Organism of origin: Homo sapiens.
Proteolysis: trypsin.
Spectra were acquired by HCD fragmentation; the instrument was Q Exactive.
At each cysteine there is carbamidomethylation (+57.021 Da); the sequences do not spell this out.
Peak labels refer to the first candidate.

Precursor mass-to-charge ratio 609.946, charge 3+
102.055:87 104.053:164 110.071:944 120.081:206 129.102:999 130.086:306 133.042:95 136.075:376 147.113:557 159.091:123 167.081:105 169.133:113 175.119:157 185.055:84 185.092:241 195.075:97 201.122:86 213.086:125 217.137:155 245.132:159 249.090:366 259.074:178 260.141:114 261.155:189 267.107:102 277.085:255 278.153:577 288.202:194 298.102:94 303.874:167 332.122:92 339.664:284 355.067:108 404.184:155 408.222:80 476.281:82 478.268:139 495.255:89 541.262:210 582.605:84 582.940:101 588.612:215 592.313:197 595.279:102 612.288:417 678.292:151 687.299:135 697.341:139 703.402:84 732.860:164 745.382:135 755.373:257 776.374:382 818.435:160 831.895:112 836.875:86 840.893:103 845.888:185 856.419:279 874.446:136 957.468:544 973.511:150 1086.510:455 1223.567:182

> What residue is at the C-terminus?
K = lysine.

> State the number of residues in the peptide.
The peptide is 16 residues long.

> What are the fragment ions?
[(102.055, "imm(E)"), (104.053, "imm(M)"), (110.071, "imm(H)"), (129.102, "y1-H2O"), (130.086, "y1-NH3"), (136.075, "imm(Y)"), (147.113, "y1"), (201.122, "internal-SI"), (213.086, "b2-CH4SO"), (217.137, "internal-IM-CO"), (245.132, "internal-IM"), (249.090, "a2"), (259.074, "b2-H2O"), (260.141, "y2-H2O"), (267.107, "internal-HE"), (277.085, "b2"), (278.153, "y2"), (478.268, "y4"), (541.262, "b6-CH4SO"), (588.612, "prec-CH4SO^3"), (592.313, "y5"), (612.288, "y10^2"), (697.341, "y12^2"), (732.860, "y13^2"), (755.373, "y6"), (776.374, "y14^2"), (831.895, "y15-H2O^2"), (840.893, "y15^2"), (856.419, "y7"), (957.468, "y8"), (1086.510, "y9"), (1223.567, "y10")]

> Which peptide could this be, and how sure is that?
* M[+15.9949]ESAGIHETTYNSIMK (99%)

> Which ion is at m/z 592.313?
m/z 592.313 is identified as y5, representing the last 5 residues (NSIMK), charge 1+.

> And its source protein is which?
Actin, alpha skeletal muscle (ACTA1, P68133), residues 271 to 286; number of other genes with the same peptide: 3.

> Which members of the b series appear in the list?
b2.

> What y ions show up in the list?
y1, y2, y4, y5, y6, y7, y8, y9, y10, y12, y13, y14 and y15.